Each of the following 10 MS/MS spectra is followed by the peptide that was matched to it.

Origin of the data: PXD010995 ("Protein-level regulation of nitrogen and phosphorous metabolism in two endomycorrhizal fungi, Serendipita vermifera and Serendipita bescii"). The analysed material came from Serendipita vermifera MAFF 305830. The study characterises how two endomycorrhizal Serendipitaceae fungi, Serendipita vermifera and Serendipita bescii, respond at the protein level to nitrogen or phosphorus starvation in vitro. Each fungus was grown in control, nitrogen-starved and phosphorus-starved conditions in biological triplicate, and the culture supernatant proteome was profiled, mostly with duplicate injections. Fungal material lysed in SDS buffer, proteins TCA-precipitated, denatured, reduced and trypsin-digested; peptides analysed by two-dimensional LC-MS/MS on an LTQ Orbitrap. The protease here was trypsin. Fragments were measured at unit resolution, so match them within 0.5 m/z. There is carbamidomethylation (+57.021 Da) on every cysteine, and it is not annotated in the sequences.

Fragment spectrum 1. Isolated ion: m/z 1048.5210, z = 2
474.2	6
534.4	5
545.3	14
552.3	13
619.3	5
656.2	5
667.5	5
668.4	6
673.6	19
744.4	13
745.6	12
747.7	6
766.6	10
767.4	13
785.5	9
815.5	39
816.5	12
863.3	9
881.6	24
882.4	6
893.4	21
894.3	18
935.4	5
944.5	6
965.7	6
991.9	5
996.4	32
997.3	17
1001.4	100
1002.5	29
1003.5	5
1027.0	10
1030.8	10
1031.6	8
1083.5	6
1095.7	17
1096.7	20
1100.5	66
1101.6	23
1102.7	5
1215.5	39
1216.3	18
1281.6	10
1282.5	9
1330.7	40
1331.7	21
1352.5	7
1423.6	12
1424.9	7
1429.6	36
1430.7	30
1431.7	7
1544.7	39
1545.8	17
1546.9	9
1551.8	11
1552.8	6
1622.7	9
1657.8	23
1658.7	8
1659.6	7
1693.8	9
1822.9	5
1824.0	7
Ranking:
#1 FYKLDVDDVGEAAQAAEVR (almost certain, 99%)
Mass error: +2.5 ppm | Protein: Thioredoxin domain-containing protein (M408DRAFT_327158, A0A0C3BJQ6)
Matched peaks:
474.2	6	y4
534.4	5	b4-H2O
545.3	14	y5
552.3	13	b4
619.3	5	?
656.2	5	y6-NH3
667.5	5	b5
668.4	6	?
673.6	19	y6
744.4	13	y7
745.6	12	?
747.7	6	?
766.6	10	b6
767.4	13	?
785.5	9	?
815.5	39	y8
816.5	12	y8 M+1
863.3	9	b7-H2O
881.6	24	b7
882.4	6	b7 M+1
893.4	21	y17^2+
894.3	18	?
935.4	5	?
944.5	6	y9
965.7	6	?
991.9	5	?
996.4	32	b8
997.3	17	b8 M+1
1001.4	100	y10
1002.5	29	y10 M+1
1003.5	5	?
1027.0	10	?
1030.8	10	?
1031.6	8	?
1083.5	6	y11-NH3
1095.7	17	b9
1096.7	20	?
1100.5	66	y11
1101.6	23	y11 M+1
1102.7	5	?
1215.5	39	y12
1216.3	18	y12 M+1
1281.6	10	b11
1282.5	9	b11 M+1
1330.7	40	y13
1331.7	21	y13 M+1
1352.5	7	b12
1423.6	12	b13
1424.9	7	?
1429.6	36	y14
1430.7	30	y14 M+1
1431.7	7	?
1544.7	39	y15
1545.8	17	y15 M+1
1546.9	9	?
1551.8	11	b14
1552.8	6	b14 M+1
1622.7	9	b15
1657.8	23	y16
1658.7	8	y16 M+1
1659.6	7	?
1693.8	9	b16
1822.9	5	b17
1824.0	7	b17 M+1

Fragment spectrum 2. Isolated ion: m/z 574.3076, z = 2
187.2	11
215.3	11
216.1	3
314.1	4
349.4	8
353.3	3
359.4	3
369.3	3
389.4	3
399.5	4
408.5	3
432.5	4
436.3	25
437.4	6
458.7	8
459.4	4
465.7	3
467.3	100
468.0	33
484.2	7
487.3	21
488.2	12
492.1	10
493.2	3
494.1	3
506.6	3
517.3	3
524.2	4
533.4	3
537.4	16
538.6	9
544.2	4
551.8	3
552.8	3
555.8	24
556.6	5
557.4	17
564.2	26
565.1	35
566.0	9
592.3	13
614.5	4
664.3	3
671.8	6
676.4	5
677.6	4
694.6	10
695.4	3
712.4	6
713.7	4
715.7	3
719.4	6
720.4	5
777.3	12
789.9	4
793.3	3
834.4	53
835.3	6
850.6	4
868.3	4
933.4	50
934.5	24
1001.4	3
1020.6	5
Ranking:
#1 TIVGGQGVSSSR (almost certain, 99%)
Mass error: +1.2 ppm | Protein: SH3 domain-containing protein (M408DRAFT_334064, A0A0C3A6H2)
Matched peaks:
187.2	11	a2
215.3	11	b2
216.1	3	?
314.1	4	b3
349.4	8	?
353.3	3	b4-H2O
359.4	3	?
369.3	3	?
389.4	3	?
399.5	4	?
408.5	3	?
432.5	4	?
436.3	25	y4
437.4	6	y4 M+1
458.7	8	?
459.4	4	?
465.7	3	?
467.3	100	y10^2+
468.0	33	?
484.2	7	?
487.3	21	?
488.2	12	?
492.1	10	?
493.2	3	?
494.1	3	?
506.6	3	?
517.3	3	y5-H2O
524.2	4	?
533.4	3	?
537.4	16	?
538.6	9	?
544.2	4	?
551.8	3	?
552.8	3	?
555.8	24	?
556.6	5	?
557.4	17	?
564.2	26	?
565.1	35	precursor-H2O^2+
566.0	9	?
592.3	13	y6
614.5	4	?
664.3	3	?
671.8	6	?
676.4	5	?
677.6	4	?
694.6	10	?
695.4	3	?
712.4	6	b8
713.7	4	?
715.7	3	?
719.4	6	?
720.4	5	?
777.3	12	y8
789.9	4	?
793.3	3	?
834.4	53	y9
835.3	6	y9 M+1
850.6	4	?
868.3	4	b10-H2O
933.4	50	y10
934.5	24	y10 M+1
1001.4	3	?
1020.6	5	?

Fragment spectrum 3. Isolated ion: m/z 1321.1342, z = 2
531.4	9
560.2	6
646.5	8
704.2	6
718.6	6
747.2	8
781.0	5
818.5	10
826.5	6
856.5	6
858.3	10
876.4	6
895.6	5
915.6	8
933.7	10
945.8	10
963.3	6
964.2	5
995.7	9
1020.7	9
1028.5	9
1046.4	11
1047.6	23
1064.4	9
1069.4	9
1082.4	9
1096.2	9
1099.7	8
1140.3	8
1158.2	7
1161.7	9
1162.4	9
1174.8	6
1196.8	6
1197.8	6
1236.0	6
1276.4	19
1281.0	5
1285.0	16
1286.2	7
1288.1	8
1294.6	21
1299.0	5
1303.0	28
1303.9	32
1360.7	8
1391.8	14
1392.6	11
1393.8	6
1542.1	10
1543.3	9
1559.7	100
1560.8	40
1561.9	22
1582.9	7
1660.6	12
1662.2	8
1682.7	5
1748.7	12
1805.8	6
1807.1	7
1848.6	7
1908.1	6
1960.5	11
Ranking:
#1 FTIADSTGTSTPATETQNATDGTVVR (highly likely, 90%)
Mass error: +0.9 ppm | Protein: Yeast cell wall synthesis Kre9/Knh1-like N-terminal domain-containing protein (M408DRAFT_90716, A0A0C3BPX2)
Matched peaks:
531.4	9	y5
560.2	6	?
646.5	8	y6
704.2	6	?
718.6	6	b7-H2O
747.2	8	y7
781.0	5	?
818.5	10	y8
826.5	6	?
856.5	6	?
858.3	10	?
876.4	6	b9-H2O
895.6	5	?
915.6	8	y9-NH3
933.7	10	?
945.8	10	?
963.3	6	b10-H2O
964.2	5	?
995.7	9	?
1020.7	9	?
1028.5	9	?
1046.4	11	?
1047.6	23	y21^2+
1064.4	9	b11-H2O
1069.4	9	?
1082.4	9	b11
1096.2	9	y22-H2O^2+
1099.7	8	?
1140.3	8	?
1158.2	7	?
1161.7	9	y11
1162.4	9	?
1174.8	6	?
1196.8	6	?
1197.8	6	?
1236.0	6	?
1276.4	19	?
1281.0	5	?
1285.0	16	?
1286.2	7	?
1288.1	8	?
1294.6	21	?
1299.0	5	?
1303.0	28	?
1303.9	32	?
1360.7	8	?
1391.8	14	y13
1392.6	11	?
1393.8	6	?
1542.1	10	?
1543.3	9	?
1559.7	100	y15
1560.8	40	y15 M+1
1561.9	22	?
1582.9	7	?
1660.6	12	y16
1662.2	8	?
1682.7	5	?
1748.7	12	?
1805.8	6	b18-H2O
1807.1	7	?
1848.6	7	?
1908.1	6	?
1960.5	11	?

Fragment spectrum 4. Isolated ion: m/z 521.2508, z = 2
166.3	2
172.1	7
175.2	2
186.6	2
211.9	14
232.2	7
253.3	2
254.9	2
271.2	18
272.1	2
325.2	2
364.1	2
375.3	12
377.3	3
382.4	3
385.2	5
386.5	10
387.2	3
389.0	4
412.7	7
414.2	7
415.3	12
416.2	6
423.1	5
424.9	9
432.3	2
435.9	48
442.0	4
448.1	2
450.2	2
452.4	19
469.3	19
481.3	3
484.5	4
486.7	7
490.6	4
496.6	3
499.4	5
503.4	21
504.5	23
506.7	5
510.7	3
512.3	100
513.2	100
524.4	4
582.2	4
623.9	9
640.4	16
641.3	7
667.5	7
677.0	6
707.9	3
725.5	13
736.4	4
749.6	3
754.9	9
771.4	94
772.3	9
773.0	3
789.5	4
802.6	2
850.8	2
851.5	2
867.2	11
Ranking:
#1 NGVMQHAER (almost certain, 98%)
Mass error: +4.7 ppm | Protein: Ribosome maturation protein SDO1/SBDS N-terminal domain-containing protein (M408DRAFT_129156, A0A0C2WSZ5)
Matched peaks:
166.3	2	?
172.1	7	b2
175.2	2	y1
186.6	2	?
211.9	14	?
232.2	7	?
253.3	2	b3-H2O
254.9	2	?
271.2	18	b3
272.1	2	?
325.2	2	?
364.1	2	?
375.3	12	y3
377.3	3	?
382.4	3	?
385.2	5	b4-NH3
386.5	10	y6^2+
387.2	3	?
389.0	4	?
412.7	7	?
414.2	7	?
415.3	12	?
416.2	6	?
423.1	5	?
424.9	9	?
432.3	2	?
435.9	48	y7^2+
442.0	4	?
448.1	2	?
450.2	2	?
452.4	19	?
469.3	19	?
481.3	3	?
484.5	4	?
486.7	7	?
490.6	4	?
496.6	3	?
499.4	5	?
503.4	21	?
504.5	23	?
506.7	5	?
510.7	3	?
512.3	100	?
513.2	100	?
524.4	4	?
582.2	4	?
623.9	9	?
640.4	16	y5
641.3	7	y5 M+1
667.5	7	b6
677.0	6	?
707.9	3	?
725.5	13	?
736.4	4	?
749.6	3	?
754.9	9	?
771.4	94	y6
772.3	9	y6 M+1
773.0	3	?
789.5	4	?
802.6	2	?
850.8	2	?
851.5	2	?
867.2	11	b8

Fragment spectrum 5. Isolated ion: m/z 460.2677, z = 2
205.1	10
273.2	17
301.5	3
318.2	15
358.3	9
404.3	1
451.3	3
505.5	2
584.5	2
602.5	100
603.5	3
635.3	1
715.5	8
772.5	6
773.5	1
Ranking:
#1 FGLPTGSIK (almost certain, 99%)
Mass error: +3.7 ppm | Protein: Carbohydrate-binding module family 50 protein (M408DRAFT_327649, A0A0C2WZF1)
Matched peaks:
205.1	10	b2
273.2	17	?
301.5	3	?
318.2	15	b3
358.3	9	y7^2+
404.3	1	y4
451.3	3	precursor-H2O^2+
505.5	2	?
584.5	2	?
602.5	100	y6
603.5	3	y6 M+1
635.3	1	?
715.5	8	y7
772.5	6	y8
773.5	1	b8

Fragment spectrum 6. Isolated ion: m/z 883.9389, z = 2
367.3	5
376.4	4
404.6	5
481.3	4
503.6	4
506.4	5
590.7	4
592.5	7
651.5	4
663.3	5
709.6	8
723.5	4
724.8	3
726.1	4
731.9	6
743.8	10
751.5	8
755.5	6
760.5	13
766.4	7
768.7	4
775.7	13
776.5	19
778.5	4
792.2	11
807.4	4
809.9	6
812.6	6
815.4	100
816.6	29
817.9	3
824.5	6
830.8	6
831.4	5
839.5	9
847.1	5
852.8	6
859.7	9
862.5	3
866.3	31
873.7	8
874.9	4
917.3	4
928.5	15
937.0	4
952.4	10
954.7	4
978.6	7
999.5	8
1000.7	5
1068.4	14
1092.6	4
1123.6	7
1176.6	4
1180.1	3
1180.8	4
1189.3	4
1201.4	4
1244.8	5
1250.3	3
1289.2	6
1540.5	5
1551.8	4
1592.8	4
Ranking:
#1 VQDDFYALPQSVQTR (almost certain, 99%)
Mass error: -0.2 ppm | Protein: Malate dehydrogenase (M408DRAFT_62388, A0A0C3BL12)
Matched peaks:
367.3	5	?
376.4	4	?
404.6	5	?
481.3	4	?
503.6	4	?
506.4	5	?
590.7	4	?
592.5	7	?
651.5	4	?
663.3	5	?
709.6	8	?
723.5	4	?
724.8	3	?
726.1	4	?
731.9	6	?
743.8	10	?
751.5	8	?
755.5	6	?
760.5	13	?
766.4	7	?
768.7	4	?
775.7	13	?
776.5	19	?
778.5	4	?
792.2	11	?
807.4	4	?
809.9	6	?
812.6	6	?
815.4	100	y7
816.6	29	y7 M+1
817.9	3	?
824.5	6	?
830.8	6	?
831.4	5	?
839.5	9	b7
847.1	5	?
852.8	6	?
859.7	9	?
862.5	3	?
866.3	31	?
873.7	8	?
874.9	4	?
917.3	4	?
928.5	15	y8
937.0	4	?
952.4	10	b8
954.7	4	?
978.6	7	?
999.5	8	y9
1000.7	5	y9 M+1
1068.4	14	?
1092.6	4	?
1123.6	7	?
1176.6	4	?
1180.1	3	?
1180.8	4	?
1189.3	4	?
1201.4	4	?
1244.8	5	?
1250.3	3	?
1289.2	6	?
1540.5	5	?
1551.8	4	?
1592.8	4	b14

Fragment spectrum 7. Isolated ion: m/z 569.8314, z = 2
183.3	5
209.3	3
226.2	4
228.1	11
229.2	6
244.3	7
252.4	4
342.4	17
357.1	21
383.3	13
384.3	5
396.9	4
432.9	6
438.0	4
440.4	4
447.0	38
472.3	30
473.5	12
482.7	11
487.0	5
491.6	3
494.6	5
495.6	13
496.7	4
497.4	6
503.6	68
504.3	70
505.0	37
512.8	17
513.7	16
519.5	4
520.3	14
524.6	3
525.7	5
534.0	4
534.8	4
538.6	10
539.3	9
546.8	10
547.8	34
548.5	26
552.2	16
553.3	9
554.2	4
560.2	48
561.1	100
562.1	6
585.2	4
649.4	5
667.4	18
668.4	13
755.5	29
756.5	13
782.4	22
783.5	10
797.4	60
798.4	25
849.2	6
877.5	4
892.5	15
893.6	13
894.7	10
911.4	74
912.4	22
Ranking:
#1 VKNPLDDLPK (almost certain, 99%)
Mass error: +7.8 ppm | Protein: Elongation factor 1-gamma (M408DRAFT_75828, A0A0C3AX39)
Matched peaks:
183.3	5	?
209.3	3	?
226.2	4	y2-H2O
228.1	11	b2
229.2	6	?
244.3	7	y2
252.4	4	?
342.4	17	b3
357.1	21	y3
383.3	13	?
384.3	5	?
396.9	4	?
432.9	6	?
438.0	4	?
440.4	4	?
447.0	38	?
472.3	30	y4
473.5	12	y4 M+1
482.7	11	?
487.0	5	?
491.6	3	?
494.6	5	?
495.6	13	?
496.7	4	?
497.4	6	?
503.6	68	?
504.3	70	?
505.0	37	?
512.8	17	?
513.7	16	?
519.5	4	?
520.3	14	y9^2+
524.6	3	?
525.7	5	?
534.0	4	?
534.8	4	?
538.6	10	?
539.3	9	?
546.8	10	?
547.8	34	?
548.5	26	?
552.2	16	b5
553.3	9	?
554.2	4	?
560.2	48	?
561.1	100	precursor-H2O^2+
562.1	6	?
585.2	4	?
649.4	5	b6-H2O
667.4	18	b6
668.4	13	?
755.5	29	?
756.5	13	?
782.4	22	b7
783.5	10	b7 M+1
797.4	60	y7
798.4	25	y7 M+1
849.2	6	?
877.5	4	b8-H2O
892.5	15	?
893.6	13	?
894.7	10	?
911.4	74	y8
912.4	22	y8 M+1

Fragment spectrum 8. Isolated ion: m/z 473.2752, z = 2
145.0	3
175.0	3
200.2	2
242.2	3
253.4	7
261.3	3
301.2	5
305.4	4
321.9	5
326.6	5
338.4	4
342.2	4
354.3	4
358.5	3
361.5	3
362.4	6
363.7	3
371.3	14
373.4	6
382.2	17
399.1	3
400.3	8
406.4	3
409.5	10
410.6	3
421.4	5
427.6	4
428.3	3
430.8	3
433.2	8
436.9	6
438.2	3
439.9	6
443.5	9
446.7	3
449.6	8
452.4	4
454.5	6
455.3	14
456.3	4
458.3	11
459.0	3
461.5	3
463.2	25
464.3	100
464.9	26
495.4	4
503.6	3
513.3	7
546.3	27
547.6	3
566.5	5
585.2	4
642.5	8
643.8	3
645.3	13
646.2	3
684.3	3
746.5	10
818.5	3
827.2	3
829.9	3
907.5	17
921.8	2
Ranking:
#1 AGATVLAGGTK (almost certain, 99%)
Mass error: +7.1 ppm | Protein: Glycoside hydrolase family 55 protein (M408DRAFT_325674, A0A0C2X831)
Matched peaks:
145.0	3	?
175.0	3	?
200.2	2	b3
242.2	3	?
253.4	7	?
261.3	3	?
301.2	5	b4
305.4	4	y3
321.9	5	?
326.6	5	?
338.4	4	?
342.2	4	?
354.3	4	?
358.5	3	?
361.5	3	?
362.4	6	y4
363.7	3	?
371.3	14	?
373.4	6	?
382.2	17	b5-H2O
399.1	3	?
400.3	8	b5
406.4	3	?
409.5	10	y9^2+
410.6	3	?
421.4	5	?
427.6	4	?
428.3	3	?
430.8	3	?
433.2	8	y5
436.9	6	?
438.2	3	?
439.9	6	?
443.5	9	?
446.7	3	?
449.6	8	?
452.4	4	?
454.5	6	?
455.3	14	?
456.3	4	?
458.3	11	?
459.0	3	?
461.5	3	?
463.2	25	?
464.3	100	precursor-H2O^2+
464.9	26	?
495.4	4	b6-H2O
503.6	3	?
513.3	7	b6
546.3	27	y6
547.6	3	?
566.5	5	?
585.2	4	?
642.5	8	?
643.8	3	?
645.3	13	y7
646.2	3	y7 M+1
684.3	3	?
746.5	10	y8
818.5	3	?
827.2	3	?
829.9	3	?
907.5	17	?
921.8	2	?

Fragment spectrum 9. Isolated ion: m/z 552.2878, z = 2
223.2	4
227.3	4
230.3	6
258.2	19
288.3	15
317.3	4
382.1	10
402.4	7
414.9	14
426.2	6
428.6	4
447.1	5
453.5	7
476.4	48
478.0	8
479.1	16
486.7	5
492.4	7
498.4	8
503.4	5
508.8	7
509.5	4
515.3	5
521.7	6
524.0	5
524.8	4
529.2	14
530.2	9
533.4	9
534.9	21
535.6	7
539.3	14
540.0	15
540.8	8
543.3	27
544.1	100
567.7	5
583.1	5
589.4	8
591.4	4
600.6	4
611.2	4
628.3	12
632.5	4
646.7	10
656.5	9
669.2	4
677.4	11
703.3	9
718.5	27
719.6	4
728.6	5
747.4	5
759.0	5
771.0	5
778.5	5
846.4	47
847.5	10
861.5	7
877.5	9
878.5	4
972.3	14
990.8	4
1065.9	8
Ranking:
#1 WAQELGMIR (almost certain, 99%)
Mass error: +1.5 ppm | Protein: ATP-citrate synthase (M408DRAFT_13686, A0A0C3BPI3)
Matched peaks:
223.2	4	?
227.3	4	?
230.3	6	?
258.2	19	b2
288.3	15	y2
317.3	4	?
382.1	10	?
402.4	7	y3-NH3
414.9	14	y7-H2O^2+
426.2	6	?
428.6	4	?
447.1	5	?
453.5	7	?
476.4	48	y4
478.0	8	?
479.1	16	?
486.7	5	?
492.4	7	?
498.4	8	?
503.4	5	?
508.8	7	?
509.5	4	?
515.3	5	b4
521.7	6	?
524.0	5	?
524.8	4	?
529.2	14	?
530.2	9	?
533.4	9	?
534.9	21	?
535.6	7	?
539.3	14	?
540.0	15	?
540.8	8	?
543.3	27	precursor-H2O^2+
544.1	100	?
567.7	5	?
583.1	5	?
589.4	8	y5
591.4	4	?
600.6	4	?
611.2	4	?
628.3	12	b5
632.5	4	?
646.7	10	?
656.5	9	?
669.2	4	?
677.4	11	?
703.3	9	?
718.5	27	y6
719.6	4	y6 M+1
728.6	5	?
747.4	5	?
759.0	5	?
771.0	5	?
778.5	5	?
846.4	47	y7
847.5	10	y7 M+1
861.5	7	?
877.5	9	?
878.5	4	?
972.3	14	?
990.8	4	?
1065.9	8	?

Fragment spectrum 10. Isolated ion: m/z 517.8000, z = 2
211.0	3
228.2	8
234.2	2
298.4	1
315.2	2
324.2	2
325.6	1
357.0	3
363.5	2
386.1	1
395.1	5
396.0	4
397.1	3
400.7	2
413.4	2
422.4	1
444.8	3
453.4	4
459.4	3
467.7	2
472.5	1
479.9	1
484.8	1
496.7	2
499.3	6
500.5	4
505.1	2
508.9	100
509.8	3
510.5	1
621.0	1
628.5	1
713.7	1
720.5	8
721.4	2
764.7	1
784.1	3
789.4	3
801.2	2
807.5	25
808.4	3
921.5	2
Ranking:
#1 INSPLIYSK (almost certain, 99%)
Mass error: +4.5 ppm
Matched peaks:
211.0	3	b2-NH3
228.2	8	b2
234.2	2	?
298.4	1	?
315.2	2	b3
324.2	2	?
325.6	1	?
357.0	3	?
363.5	2	?
386.1	1	?
395.1	5	?
396.0	4	?
397.1	3	?
400.7	2	?
413.4	2	?
422.4	1	?
444.8	3	?
453.4	4	?
459.4	3	?
467.7	2	?
472.5	1	?
479.9	1	?
484.8	1	?
496.7	2	?
499.3	6	?
500.5	4	?
505.1	2	?
508.9	100	precursor-H2O^2+
509.8	3	?
510.5	1	?
621.0	1	?
628.5	1	?
713.7	1	?
720.5	8	y6
721.4	2	y6 M+1
764.7	1	?
784.1	3	?
789.4	3	y7-H2O
801.2	2	?
807.5	25	y7
808.4	3	y7 M+1
921.5	2	y8